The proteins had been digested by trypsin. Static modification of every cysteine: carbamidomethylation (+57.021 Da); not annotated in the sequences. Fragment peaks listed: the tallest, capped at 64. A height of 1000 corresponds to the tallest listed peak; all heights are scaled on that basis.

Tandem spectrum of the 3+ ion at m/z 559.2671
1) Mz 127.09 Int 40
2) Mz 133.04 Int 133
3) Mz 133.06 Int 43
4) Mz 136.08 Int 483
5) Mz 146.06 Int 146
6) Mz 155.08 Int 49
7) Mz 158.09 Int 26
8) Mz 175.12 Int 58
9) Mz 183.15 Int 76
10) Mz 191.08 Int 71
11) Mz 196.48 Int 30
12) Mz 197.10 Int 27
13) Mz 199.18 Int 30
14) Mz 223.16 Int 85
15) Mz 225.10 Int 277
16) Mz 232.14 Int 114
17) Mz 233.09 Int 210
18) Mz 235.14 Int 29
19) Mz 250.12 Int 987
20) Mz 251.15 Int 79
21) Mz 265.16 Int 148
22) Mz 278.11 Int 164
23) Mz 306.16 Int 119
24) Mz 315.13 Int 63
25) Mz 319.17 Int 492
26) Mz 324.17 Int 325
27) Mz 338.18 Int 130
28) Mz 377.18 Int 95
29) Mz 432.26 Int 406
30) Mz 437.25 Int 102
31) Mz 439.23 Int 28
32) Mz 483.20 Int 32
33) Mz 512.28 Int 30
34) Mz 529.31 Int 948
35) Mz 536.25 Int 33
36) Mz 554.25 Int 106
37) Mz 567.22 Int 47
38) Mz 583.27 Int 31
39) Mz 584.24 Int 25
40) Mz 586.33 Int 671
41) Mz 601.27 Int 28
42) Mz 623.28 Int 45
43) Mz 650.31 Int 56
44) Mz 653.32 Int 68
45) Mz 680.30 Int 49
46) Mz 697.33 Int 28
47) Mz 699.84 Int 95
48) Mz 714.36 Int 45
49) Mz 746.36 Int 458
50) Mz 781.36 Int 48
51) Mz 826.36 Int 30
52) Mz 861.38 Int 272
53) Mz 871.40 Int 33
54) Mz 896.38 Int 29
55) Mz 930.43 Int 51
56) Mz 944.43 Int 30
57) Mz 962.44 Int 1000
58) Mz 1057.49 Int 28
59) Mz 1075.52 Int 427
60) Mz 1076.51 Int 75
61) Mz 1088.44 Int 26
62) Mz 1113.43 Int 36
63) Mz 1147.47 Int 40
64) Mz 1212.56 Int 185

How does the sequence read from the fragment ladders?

Converting the precursor at m/z 559.2671 (3+) to neutral mass gives 1674.779 Da.

With water plus a proton (19.018) as the starting point, the y ladder from the C-terminus reads:
y1 175.12: +156.10 = R
y2 232.14: +57.02 = G
y3 319.17: +87.03 = S
y4 432.26: +113.09 = L/I
y5 529.31: +97.05 = P
y6 586.33: +57.02 = G
y7 746.36: +160.03 = C(+57.02)
y8 861.38: +115.02 = D
y9 962.44: +101.06 = T
y10 1075.52: +113.08 = L/I
Beyond the last y ion, up to the whole peptide (MH+): 600.27 = an unread stretch

From the N-terminus, the b series, with one proton (1.007) as its origin:
b2 278.11: +277.10 = a gap (could be N + Y, in either order)
b3 377.18: +99.07 = V
b5 601.27: +224.09 = a gap (could be H + S, in either order)
b6 714.36: +113.09 = L/I
b8 930.43: +216.07 = a gap (could be D + T, or E + S, in either order)

Partial sequence: [277.10]V[224.09]LTDCGPLSGR. L stands for leucine or isoleucine, which have the same mass.

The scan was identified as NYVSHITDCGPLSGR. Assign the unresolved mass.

277.10 = NY (calculated 277.106)
224.09 = SH (calculated 224.091)
Whole peptide: calculated 1674.778 Da, measured 1674.779.

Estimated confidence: confident
Peak identities: 175.12 = y1, 232.14 = y2, 319.17 = y3, 432.26 = y4, 529.31 = y5, 265.16 = y5++, 586.33 = y6, 746.36 = y7, 861.38 = y8, 962.44 = y9, 1075.52 = y10, 650.31 = y12++, 699.84 = y13++, 278.11 = b2, 377.18 = b3, 601.27 = b5, 714.36 = b6, 930.43 = b8, 158.09 = y1-NH3, 512.28 = y5-NH3, 944.43 = y9-H2O, 583.27 = b5-H2O, 584.24 = b5-NH3, 697.33 = b6-NH3, 250.12 = a2, 127.09 = int GP-CO, 155.08 = int GP, 197.10 = int SH-CO, 223.16 = int HI-CO, 225.10 = int SH, 251.15 = int HI, 306.16 = int VSH-H2O, 324.17 = int VSH, 338.18 = int SHI, 437.25 = int VSHI, 439.23 = int SHIT, 133.04 = Imm-C(cam), 136.08 = Imm-Y